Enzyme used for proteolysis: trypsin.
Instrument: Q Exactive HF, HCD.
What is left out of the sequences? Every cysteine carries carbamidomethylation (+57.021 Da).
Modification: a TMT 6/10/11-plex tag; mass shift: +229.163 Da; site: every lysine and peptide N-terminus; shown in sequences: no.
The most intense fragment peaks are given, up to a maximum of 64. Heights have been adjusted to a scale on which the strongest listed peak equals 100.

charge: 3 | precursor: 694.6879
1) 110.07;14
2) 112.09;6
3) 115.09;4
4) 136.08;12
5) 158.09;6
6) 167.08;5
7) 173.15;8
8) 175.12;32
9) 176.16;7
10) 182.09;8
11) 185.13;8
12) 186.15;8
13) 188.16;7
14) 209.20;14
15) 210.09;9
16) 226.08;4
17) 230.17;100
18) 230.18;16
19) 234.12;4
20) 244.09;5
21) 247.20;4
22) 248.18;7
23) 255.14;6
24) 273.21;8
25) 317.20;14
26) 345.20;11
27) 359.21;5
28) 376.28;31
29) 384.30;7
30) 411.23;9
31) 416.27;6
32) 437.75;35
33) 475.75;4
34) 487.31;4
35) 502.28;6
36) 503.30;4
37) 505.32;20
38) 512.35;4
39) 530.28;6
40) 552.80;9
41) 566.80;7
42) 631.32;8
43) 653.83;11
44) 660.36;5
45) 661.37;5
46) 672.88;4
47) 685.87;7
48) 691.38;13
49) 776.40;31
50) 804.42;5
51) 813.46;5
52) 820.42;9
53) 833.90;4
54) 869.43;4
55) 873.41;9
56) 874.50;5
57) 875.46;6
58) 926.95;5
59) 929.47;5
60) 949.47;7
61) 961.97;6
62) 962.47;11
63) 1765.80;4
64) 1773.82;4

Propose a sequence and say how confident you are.
SVSGTDVQEECREK (very strong)

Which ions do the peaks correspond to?
y1+ 376.28
y2+ 505.32
y4++ 411.23
y5++ 475.75
y8++ 653.83
y12++ 833.90
b1+ 317.20
b2+ 416.27
b3+ 503.30
b5+ 661.37
b6+ 776.40
b7+ 875.46
y2-H2O+ 487.31
y4-NH3+ 804.42
imm. R-NH3 112.09
whole tag 230.17

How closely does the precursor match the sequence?
-2.2 ppm, based on a calculated m/z of 694.6894.

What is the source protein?
Nuclear autoantigenic sperm protein (NASP, P49321), residues 244 to 257.